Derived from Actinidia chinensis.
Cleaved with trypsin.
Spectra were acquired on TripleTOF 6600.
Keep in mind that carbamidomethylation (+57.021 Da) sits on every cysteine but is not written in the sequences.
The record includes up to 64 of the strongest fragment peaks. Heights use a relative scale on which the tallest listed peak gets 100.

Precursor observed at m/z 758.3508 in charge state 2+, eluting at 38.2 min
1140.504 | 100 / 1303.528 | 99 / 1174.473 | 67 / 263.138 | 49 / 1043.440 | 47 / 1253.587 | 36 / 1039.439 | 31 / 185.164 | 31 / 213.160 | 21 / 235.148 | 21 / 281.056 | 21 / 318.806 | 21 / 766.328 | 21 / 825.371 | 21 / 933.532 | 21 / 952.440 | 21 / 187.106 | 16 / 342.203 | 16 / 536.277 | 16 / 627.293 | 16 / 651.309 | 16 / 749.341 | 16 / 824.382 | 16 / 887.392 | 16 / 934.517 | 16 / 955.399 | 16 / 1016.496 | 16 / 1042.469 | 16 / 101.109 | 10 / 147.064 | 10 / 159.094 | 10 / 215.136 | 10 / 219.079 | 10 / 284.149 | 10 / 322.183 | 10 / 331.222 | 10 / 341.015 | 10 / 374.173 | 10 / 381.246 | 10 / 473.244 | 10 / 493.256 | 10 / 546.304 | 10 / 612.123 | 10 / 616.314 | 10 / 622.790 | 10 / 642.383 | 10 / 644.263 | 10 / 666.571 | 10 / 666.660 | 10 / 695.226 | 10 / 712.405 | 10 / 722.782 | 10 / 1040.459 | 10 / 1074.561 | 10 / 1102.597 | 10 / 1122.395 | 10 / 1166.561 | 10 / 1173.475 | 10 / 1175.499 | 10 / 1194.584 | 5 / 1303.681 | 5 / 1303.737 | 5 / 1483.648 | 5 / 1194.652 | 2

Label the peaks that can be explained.
536.28 y4; 651.31 y5 +D; 766.33 y6 +D; 1039.44 y8 +SW; 1140.50 y9 +T; 1253.59 y10 +I; 627.29 y10^2+; 263.14 b2 +VY; 235.15 a2; 749.34 precursor-H2O^2+; 159.09 imm W

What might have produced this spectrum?
VYITSWDDFVDR (0.90)

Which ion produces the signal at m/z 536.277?
m/z: 536.277 | Ion: y4 | Description: the last 4 residues (FVDR), charge 1+